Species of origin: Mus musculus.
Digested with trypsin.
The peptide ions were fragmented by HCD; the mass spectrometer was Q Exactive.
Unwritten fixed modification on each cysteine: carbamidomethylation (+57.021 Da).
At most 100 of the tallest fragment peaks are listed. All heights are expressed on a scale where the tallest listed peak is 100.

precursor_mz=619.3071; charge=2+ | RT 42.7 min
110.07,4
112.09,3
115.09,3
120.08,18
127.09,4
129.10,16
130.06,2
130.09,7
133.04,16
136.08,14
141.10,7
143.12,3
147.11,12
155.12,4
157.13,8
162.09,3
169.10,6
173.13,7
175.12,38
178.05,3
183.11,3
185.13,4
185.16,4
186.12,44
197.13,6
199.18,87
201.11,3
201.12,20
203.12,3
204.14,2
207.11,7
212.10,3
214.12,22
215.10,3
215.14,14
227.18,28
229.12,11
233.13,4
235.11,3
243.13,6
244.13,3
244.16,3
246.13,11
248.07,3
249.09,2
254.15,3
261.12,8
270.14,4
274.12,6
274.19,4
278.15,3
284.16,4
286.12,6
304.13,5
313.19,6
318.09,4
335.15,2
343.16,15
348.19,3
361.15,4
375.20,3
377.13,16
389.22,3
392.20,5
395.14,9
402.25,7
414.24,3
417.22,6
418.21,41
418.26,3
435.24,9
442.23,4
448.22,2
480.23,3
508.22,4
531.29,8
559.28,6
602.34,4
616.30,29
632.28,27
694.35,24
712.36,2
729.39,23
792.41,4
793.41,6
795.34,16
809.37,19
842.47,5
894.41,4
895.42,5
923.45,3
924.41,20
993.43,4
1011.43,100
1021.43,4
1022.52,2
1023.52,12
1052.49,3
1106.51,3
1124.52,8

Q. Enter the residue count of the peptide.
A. 10 residues.

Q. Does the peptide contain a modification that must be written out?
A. None to report.

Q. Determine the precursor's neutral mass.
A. In daltons, 1236.600, from (m/z − 1.00728) × 2.

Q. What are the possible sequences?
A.
1. LLSDDYEQVR [almost certain]

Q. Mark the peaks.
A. 1011.43 = y(8)+; 199.18 = a(2)+; 175.12 = y(1)+; 227.18 = b(2)+; 694.35 = y(5)+; 809.37 = y(6)+; 136.08 = Imm-Y; 1124.52 = y(9)+; 531.29 = y(4)+; 402.25 = y(3)+; 318.09 = int SDD; 993.43 = y(8)-H2O+; 274.19 = y(2)+; 1106.51 = y(9)-H2O+; 112.09 = Imm-R-NH3